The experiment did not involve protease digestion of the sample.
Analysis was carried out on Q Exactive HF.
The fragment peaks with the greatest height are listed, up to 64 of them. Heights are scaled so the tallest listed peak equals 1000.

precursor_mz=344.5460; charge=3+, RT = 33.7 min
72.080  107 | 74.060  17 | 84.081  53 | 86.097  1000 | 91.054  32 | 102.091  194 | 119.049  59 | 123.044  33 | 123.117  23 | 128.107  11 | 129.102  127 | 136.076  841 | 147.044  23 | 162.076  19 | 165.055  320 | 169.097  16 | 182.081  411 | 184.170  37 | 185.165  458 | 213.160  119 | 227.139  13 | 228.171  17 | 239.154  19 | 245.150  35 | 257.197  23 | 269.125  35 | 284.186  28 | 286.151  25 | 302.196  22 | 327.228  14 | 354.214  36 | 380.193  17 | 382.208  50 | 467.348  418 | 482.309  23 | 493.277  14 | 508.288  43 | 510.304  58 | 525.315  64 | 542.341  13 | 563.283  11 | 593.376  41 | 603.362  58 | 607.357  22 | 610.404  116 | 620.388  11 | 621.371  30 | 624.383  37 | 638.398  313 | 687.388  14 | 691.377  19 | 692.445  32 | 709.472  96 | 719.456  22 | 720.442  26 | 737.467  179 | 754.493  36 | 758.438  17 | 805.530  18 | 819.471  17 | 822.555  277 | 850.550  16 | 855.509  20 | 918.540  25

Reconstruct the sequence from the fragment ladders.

In neutral form, the 3+ precursor at m/z 344.5460 has a mass of 1030.616 Da.

The y series is read from the C-terminus and starts from water plus a proton (19.018):
y1 182.081: +163.063 = Y
y? 563.283: +381.202 = a gap of unknown composition
y? 691.377: +128.094 = K
y? 819.471: +128.094 = K
y? 918.540: +99.069 = V
From the final y ion to the whole peptide (MH+): 113.08 = L/I

b series from the N-terminal end, starting value H+ (1.007):
b2 213.160: +212.153 = a gap that fits L/I + V (order open)
b? 737.467: +524.307 = a gap of unknown composition
b? 850.550: +113.083 = L/I
MH+ minus water minus the last b ion: 163.06 = Y

Joining the ladders at b 737.467 and y 563.283: 268.12 = a gap that fits H + M (order open)

Partial sequence: LVKK<gap 268.12>LY. Mass does not tell L from I, so L stands for either.

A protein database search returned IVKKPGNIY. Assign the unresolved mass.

- PGN: calculated 268.117, observed 268.12
Peptide mass: 1030.618 Da (calculated).

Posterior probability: 99%
Fragment ions: {"y1 +Y": 182.081, "y5": 563.283, "y6 +K": 691.377, "y7 +K": 819.471, "y8 +V": 918.540, "b2 +IV": 213.160, "b7": 737.467, "b8 +I": 850.550, "b7-H2O": 719.456, "b7-NH3": 720.442, "a2": 185.165, "a7": 709.472, "a8": 822.555, "internal-VK": 228.171, "internal-KK": 257.197, "internal-PGN": 269.125, "internal-PGNI": 382.208, "immonium V": 72.080, "immonium K-NH3": 84.081, "immonium L/I": 86.097, "immonium Y": 136.076}